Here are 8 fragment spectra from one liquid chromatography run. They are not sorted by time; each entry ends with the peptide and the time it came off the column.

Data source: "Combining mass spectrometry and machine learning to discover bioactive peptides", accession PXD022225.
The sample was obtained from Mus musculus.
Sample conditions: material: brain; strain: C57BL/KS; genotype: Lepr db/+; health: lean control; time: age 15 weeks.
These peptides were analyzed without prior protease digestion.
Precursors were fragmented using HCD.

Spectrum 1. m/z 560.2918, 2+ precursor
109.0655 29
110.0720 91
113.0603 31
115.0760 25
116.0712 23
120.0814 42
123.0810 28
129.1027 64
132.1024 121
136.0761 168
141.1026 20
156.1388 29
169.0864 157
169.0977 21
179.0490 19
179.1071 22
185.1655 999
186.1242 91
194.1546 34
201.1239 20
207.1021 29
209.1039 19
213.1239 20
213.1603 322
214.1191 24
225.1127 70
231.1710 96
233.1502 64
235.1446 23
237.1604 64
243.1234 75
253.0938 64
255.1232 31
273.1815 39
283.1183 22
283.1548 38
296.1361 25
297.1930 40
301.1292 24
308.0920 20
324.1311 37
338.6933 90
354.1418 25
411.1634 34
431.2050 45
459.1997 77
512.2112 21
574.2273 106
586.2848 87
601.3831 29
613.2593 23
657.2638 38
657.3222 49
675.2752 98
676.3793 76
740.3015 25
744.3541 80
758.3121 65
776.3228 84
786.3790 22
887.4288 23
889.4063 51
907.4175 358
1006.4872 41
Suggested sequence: LVYSAHDTTL 99%
Peak identities:
185.1655	a2
907.4175	y8
213.1603	b2
136.0761	immonium Y
132.1024	y1
110.0720	immonium H
586.2848	y5
744.3541	y7
459.1997	internal YSAH
233.1502	y2
253.0938	internal HD
889.4063	y8-18
657.3222	y6
1006.4872	y9
324.1311	internal AHD
411.1634	internal SAHD
354.1418	internal HDT
296.1361	internal SAH
887.4288	b8
786.3790	b7
209.1039	internal AH
Elution time: 39.2 minutes

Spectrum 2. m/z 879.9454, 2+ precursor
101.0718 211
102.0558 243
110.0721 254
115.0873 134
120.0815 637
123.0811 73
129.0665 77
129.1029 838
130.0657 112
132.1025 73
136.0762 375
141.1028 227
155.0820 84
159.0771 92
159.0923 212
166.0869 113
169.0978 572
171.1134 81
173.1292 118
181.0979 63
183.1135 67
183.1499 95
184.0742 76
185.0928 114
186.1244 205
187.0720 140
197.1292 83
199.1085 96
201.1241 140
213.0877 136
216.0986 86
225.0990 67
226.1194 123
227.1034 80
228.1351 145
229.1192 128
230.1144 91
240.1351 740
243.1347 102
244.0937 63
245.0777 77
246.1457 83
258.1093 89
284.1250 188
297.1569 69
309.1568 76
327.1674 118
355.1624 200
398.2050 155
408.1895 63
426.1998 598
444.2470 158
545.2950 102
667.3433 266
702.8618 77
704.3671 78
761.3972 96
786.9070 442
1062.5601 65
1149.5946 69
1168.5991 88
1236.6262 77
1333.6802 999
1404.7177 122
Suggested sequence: GEPAAPSSGVDRLLQDF 99%
Peak identities:
1333.6802	y12
240.1351	internal PAA
120.0815	immonium F
426.1998	b5
786.9070	y15^2
667.3433	y12^2
102.0558	immonium E
101.0718	immonium Q
355.1624	b4
284.1250	b3
398.2050	a5
187.0720	b2
1404.7177	y13
327.1674	a4
166.0869	y1
159.0771	a2
702.8618	y13^2
1236.6262	y11
1149.5946	y10
1062.5601	y9
408.1895	b5-18
Elution time: 87.0 minutes

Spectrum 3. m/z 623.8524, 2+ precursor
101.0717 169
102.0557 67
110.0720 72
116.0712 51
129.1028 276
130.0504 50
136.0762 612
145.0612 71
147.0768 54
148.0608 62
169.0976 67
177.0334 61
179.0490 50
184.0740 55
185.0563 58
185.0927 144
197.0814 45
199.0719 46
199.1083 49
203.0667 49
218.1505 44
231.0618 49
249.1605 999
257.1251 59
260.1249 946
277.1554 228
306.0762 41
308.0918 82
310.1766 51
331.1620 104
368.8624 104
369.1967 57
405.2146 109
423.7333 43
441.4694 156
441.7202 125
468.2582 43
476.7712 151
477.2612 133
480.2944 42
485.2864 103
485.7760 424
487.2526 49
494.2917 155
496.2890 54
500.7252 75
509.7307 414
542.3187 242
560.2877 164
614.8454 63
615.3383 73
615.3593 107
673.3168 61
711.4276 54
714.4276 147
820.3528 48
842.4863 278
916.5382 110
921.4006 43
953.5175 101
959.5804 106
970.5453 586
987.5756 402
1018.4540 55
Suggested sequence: YIQQVRKAPSG 99%
Peak identities:
249.1605	a2
260.1249	y3
136.0762	immonium Y
970.5453	y9
485.7760	y9^2
987.5756	b8
842.4863	y8
542.3187	y10^2
277.1554	b2
101.0717	immonium Q
494.2917	b8^2
476.7712	y9-18^2
714.4276	y7
185.0927	internal PS
477.2612	y9-17^2
916.5382	b7
405.2146	b3
615.3593	y6
959.5804	a8
331.1620	y4
485.2864	b8-18^2
953.5175	y9-17
615.3383	precursor-17^2
145.0612	y2-18
169.0976	internal AP
614.8454	precursor-18^2
257.1251	internal QQ
Looks chimeric with: DDPTM[Oxidation]GEGPDKA (2+), giving y2 218.1505, b2 231.0618, y5 487.2526, y7 673.3168, y8 820.3528, y9 921.4006, y10 1018.4540
Elution time: 13.3 minutes

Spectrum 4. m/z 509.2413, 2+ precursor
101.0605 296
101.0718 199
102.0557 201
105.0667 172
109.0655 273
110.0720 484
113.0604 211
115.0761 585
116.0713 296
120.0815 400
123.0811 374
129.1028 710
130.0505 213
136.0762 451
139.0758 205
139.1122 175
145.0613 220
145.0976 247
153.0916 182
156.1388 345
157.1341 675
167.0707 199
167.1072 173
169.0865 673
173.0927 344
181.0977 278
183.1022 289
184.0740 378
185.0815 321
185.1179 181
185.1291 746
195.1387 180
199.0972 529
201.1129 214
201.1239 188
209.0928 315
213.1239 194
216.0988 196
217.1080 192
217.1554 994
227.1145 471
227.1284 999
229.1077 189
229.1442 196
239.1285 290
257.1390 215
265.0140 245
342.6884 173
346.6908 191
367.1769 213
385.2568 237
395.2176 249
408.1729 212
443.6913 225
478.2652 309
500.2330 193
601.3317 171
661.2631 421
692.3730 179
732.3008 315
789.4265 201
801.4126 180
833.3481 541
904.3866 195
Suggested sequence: LATASTMDHA 99%
Peak identities:
185.1291	b2
157.1341	a2
833.3481	y8
110.0720	immonium H
227.1145	y2
661.2631	y6
732.3008	y7
443.6913	y9-18^2
408.1729	y8-18^2
904.3866	y9
500.2330	precursor-18^2
Elution time: 18.5 minutes

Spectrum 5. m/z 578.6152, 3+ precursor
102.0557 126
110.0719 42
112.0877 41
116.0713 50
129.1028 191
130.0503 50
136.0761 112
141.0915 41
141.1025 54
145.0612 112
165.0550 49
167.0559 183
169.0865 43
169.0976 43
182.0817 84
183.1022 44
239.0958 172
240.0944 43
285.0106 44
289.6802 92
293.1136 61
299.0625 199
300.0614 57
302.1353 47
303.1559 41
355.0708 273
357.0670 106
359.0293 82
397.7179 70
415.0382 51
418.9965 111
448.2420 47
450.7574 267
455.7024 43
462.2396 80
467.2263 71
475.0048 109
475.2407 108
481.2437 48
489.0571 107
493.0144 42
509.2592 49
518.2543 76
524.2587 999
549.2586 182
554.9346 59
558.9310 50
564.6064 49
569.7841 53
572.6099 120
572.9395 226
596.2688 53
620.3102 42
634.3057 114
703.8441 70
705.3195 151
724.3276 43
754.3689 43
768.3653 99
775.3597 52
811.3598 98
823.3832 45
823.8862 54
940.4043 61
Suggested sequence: APRPRSEESQEREY 99%
Peak identities:
572.9395	precursor-17^3
705.3195	y11^2
102.0557	immonium E
572.6099	precursor-18^3
634.3057	b11^2
136.0761	immonium Y
768.3653	b13-17^2
811.3598	y6
289.6802	b5^2
182.0817	y1
462.2396	b8^2
467.2263	y3
397.7179	b7^2
703.8441	b12-17^2
940.4043	y7
293.1136	y2-18
554.9346	y13^3
823.8862	y13-17^2+i
141.1025	a2
569.7841	b10^2
596.2688	y4
823.3832	y13-17^2
169.0976	b2
724.3276	y5
112.0877	immonium R-17
Elution time: 10.2 minutes

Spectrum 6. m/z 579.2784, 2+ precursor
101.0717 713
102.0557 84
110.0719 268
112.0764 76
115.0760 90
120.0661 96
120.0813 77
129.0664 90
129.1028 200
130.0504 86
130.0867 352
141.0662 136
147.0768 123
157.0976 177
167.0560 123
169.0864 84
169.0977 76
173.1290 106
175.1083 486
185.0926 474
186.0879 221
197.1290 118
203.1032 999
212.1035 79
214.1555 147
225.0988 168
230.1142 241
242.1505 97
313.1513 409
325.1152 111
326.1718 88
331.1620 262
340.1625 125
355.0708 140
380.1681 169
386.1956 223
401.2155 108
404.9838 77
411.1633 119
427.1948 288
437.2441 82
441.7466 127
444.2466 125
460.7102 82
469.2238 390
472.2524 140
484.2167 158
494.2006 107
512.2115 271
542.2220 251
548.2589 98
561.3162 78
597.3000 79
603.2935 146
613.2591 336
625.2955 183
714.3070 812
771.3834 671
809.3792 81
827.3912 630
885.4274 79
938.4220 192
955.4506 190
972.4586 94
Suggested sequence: TTQLTADSHPS 99%
Peak identities:
203.1032	b2
714.3070	y7
101.0717	immonium Q
827.3912	y8
175.1083	a2
185.0926	b2-18
313.1513	b3-18
469.2238	b9-18^2
613.2591	y6
427.1948	y4
110.0719	immonium H
331.1620	b3
542.2220	y5
230.1142	internal TQ
938.4220	b9-17
955.4506	b9
225.0988	internal SH
214.1555	internal QL-28
340.1625	y3
444.2466	b4
411.1633	internal ADSH
242.1505	internal QL
809.3792	y8-18
212.1035	internal TQ-18
Elution time: 14.8 minutes

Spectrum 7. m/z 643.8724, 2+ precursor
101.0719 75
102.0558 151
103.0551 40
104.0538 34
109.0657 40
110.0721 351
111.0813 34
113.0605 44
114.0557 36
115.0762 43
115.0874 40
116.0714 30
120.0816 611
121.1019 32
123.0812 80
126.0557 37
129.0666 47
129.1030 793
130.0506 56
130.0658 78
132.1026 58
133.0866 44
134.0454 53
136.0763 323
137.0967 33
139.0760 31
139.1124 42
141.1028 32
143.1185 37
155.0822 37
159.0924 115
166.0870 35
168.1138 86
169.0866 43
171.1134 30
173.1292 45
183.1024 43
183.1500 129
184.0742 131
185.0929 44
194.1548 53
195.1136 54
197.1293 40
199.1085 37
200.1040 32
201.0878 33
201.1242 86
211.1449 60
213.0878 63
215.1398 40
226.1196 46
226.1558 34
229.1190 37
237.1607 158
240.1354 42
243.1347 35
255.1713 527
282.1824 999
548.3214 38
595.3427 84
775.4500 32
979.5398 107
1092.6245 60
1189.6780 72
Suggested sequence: PPLGFLNPRLY 95%
Peak identities:
120.0816	immonium F
136.0763	immonium Y
979.5398	y8
595.3427	y10^2
1189.6780	y10
1092.6245	y9
195.1136	b2
548.3214	y4
775.4500	y6
Elution time: 85.5 minutes

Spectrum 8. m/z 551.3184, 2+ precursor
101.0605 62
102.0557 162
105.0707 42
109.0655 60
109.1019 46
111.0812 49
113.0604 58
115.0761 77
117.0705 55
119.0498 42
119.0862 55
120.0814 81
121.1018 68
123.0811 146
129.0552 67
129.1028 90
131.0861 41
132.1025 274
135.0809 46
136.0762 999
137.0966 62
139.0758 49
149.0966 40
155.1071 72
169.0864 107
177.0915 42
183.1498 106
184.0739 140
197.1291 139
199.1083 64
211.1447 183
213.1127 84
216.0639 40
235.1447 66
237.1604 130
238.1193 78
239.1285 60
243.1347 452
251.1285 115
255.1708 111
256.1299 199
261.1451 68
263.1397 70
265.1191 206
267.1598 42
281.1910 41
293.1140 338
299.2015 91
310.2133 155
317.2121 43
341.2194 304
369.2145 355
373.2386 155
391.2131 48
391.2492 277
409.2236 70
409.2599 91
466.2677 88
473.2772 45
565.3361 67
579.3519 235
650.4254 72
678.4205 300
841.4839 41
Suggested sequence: PTGIPIVYEL 99%
Peak identities:
136.0762	immonium Y
243.1347	y2-18
369.2145	b4
341.2194	a4
678.4205	b7
132.1025	y1
579.3519	b6
256.1299	b3
102.0557	immonium E
310.2133	internal PIV
466.2677	b5
238.1193	b3-18
650.4254	a7
261.1451	y2
199.1083	b2
473.2772	internal PIVY
841.4839	b8
Elution time: 94.2 minutes